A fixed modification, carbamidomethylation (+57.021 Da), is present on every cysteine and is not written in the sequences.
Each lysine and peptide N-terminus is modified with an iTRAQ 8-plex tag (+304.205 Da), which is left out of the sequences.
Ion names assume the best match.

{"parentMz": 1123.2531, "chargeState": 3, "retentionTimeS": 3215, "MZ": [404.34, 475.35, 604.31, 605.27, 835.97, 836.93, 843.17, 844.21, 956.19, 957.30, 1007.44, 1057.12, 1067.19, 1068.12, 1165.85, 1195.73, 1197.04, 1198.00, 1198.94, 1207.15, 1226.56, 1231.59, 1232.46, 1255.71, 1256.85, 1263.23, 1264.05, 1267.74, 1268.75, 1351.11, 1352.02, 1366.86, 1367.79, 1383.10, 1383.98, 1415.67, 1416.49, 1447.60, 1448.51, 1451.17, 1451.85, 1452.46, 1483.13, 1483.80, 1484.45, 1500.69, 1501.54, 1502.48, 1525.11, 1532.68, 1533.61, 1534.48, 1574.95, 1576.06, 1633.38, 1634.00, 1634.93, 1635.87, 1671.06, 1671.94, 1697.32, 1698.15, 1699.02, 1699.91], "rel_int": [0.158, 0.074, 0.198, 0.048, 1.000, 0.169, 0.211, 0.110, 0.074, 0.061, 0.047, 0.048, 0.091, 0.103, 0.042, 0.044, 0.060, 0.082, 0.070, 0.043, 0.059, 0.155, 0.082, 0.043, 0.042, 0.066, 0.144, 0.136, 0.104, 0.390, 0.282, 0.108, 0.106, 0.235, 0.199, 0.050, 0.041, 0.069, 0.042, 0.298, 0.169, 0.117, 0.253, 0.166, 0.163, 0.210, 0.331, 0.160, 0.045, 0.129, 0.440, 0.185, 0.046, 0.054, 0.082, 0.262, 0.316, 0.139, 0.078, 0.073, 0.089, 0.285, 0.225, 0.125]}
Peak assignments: 404.34 = b1, 475.35 = b2, 604.31 = b3, 605.27 = b3 M+1, 835.97 = b14(2+), 843.17 = y8, 844.21 = y8 M+1, 1007.44 = b17(2+), 1057.12 = b18(2+), 1226.56 = y24(2+), 1255.71 = y12, 1256.85 = y12 M+1, 1263.23 = b22(2+), 1366.86 = b25-18(2+), 1383.10 = y27(2+), 1447.60 = y28(2+), 1483.13 = y29(2+), 1533.61 = b28(2+), 1671.06 = b14, 1671.94 = b14 M+1
Potential peptides:
#1 VAEPSEASLGPRGDPM(+15.99)VVLSVIPGAAEDQR (0.90)
Monoisotopic mass: 3366.7396 Da
Precursor error: -0.6 ppm
Matched intensity: 35%
Backbone bonds with an ion: 9 of 29
Observed mass: 3366.737 Da
Stretches of unproven order: P4-E6, A7-D14, P15-V17, L19-I22, P23-D28, Q29-R30

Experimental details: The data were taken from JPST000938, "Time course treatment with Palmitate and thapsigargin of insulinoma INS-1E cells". The sample was sourced from Rattus rattus. The sample: material: INS-1E insulinoma cells; strain: INS-1E. Enzymatic digestion was performed using trypsin. Instrument: LTQ Orbitrap Velos (fragmentation by CID). Fragment masses are of low resolution, good to about 0.5 m/z.